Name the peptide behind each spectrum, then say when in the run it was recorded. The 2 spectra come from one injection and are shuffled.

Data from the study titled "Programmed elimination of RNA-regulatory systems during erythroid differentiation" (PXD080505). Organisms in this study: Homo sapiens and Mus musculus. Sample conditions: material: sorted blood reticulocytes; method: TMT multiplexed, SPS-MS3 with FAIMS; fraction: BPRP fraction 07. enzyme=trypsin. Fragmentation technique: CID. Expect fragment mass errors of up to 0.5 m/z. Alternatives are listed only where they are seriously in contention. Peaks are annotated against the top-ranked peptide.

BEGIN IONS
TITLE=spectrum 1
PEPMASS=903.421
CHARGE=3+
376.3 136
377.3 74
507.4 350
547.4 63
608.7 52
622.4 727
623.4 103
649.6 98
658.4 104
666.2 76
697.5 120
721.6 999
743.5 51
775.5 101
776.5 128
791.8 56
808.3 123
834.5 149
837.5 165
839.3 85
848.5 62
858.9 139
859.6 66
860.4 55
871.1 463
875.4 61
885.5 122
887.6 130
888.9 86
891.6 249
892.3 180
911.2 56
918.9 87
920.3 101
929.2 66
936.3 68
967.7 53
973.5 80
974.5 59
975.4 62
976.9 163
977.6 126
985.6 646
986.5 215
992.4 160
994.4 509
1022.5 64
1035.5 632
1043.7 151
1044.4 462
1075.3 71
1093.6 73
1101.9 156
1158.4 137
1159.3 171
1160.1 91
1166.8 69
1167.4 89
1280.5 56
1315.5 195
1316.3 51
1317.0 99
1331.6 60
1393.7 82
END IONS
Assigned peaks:
* 376.3 = y1 +K(tmt)
* 507.4 = y2 +M
* 622.4 = y3 +D
* 721.6 = y4 +V
* 834.5 = y5 +L
* 992.4 = y7 +GT
* 1093.6 = y8 +T
* 547.4 = y8^2
* 1393.7 = y11 +NGE
* 697.5 = y11^2
* 775.5 = y13^2 +GV
* 918.9 = y15^2 +TW
* 743.5 = b6
* 973.5 = b8 +ET
* 608.7 = b10^2 +WG
* 1315.5 = b11 +V
* 658.4 = b11^2
* 808.3 = b14^2 +NGE
* 858.9 = b15^2 +T
* 887.6 = b16^2 +G
* 994.4 = b18^2 +TL
* 1044.4 = b19^2 +V
* 1101.9 = b20^2 +D
* 1167.4 = b21^2 +M
* 649.6 = b11-H2O^2
* 985.6 = b18-H2O^2
* 623.4 = y3 iso1
First choice: HTQESC(cam)ETWGVNGETGTLVDMK(tmt) [0.99]
Recorded at 50.9 min

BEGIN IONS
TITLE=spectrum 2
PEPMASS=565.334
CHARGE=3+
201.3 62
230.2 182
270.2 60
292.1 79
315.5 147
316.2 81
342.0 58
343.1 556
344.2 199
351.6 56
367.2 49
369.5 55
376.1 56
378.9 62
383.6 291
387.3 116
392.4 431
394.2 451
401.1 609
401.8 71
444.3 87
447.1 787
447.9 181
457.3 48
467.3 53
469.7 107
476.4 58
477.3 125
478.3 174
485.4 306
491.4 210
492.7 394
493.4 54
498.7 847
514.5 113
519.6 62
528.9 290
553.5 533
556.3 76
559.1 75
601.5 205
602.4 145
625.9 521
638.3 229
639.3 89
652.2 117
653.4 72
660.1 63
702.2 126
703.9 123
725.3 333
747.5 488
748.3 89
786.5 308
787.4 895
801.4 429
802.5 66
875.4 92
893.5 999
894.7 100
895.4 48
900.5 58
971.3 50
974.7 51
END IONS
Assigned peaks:
* 376.1 = y1 +K(tmt)
* 491.4 = y2 +D
* 638.3 = y3 +F
* 725.3 = y4 +S
* 893.5 = y6 +PA
* 447.1 = y6^2
* 625.9 = y7^2 +K(tmt)
* 703.9 = y9^2 +GV
* 469.7 = y9^3
* 747.5 = y10^2 +S
* 498.7 = y10^3
* 444.3 = b5
* 801.4 = b6 +K(tmt)
* 401.1 = b6^2
* 485.4 = b8^2 +PA
* 528.9 = b9^2 +S
* 660.1 = b11^2 +FD
* 270.2 = b3-H2O
* 392.4 = b6-H2O^2
* 476.4 = b8-H2O^2
* 639.3 = y3 iso1
* 802.5 = b6 iso1
* 894.7 = y6 iso1
First choice: VTSGVK(tmt)PASFDK(tmt) [0.99]
Recorded at 21.9 min